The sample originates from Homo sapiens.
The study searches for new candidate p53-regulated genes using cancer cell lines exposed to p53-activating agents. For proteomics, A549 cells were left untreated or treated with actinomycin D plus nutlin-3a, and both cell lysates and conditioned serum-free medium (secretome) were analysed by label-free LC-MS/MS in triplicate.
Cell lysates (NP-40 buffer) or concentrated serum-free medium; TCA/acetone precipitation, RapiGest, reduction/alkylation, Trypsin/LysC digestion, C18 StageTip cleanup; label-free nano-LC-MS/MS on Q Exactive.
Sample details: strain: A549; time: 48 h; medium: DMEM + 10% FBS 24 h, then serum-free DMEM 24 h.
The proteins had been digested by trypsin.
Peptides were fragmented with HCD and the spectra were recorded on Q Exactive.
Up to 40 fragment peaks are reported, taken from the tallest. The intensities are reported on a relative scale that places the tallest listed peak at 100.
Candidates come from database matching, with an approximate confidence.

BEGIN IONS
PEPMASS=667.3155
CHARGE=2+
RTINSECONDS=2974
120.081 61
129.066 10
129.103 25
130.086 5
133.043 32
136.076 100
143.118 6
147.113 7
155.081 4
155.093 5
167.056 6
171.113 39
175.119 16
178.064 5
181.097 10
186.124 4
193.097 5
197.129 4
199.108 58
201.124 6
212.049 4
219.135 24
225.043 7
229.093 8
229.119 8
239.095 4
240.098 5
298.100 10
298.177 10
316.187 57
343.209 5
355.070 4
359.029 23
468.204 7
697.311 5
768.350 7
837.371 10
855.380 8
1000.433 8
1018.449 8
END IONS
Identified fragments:
mz,ion
219.135,y2 +TV
316.187,y3 +P
298.100,b2 +HC(cam)
468.204,b4 +GI
697.311,b7 +ASA
768.350,b8 +A
855.380,b9 +S
1018.449,b10 +Y
201.124,y2-H2O
298.177,y3-H2O
837.371,b9-H2O
1000.433,b10-H2O
143.118,internal GI-CO
171.113,internal GI
181.097,internal PT-H2O
199.108,internal PT
133.043,immonium C(cam)
136.076,immonium Y
Proposed peptide: HC(cam)GIASAASYPTV (0.99)
Modified residues: carbamidomethylation on C2; Calculated monoisotopic mass: 1332.6132 Da; Precursor mass error: +2.4 ppm; Cleavages seen: 7 of 12; Protein match: Procathepsin L (CTSL, P07711); Species: Homo sapiens; Precursor neutral mass: 1332.616 Da; Residues the ladder does not order: H1-C2, G3-I4, A5-A7, T12-V13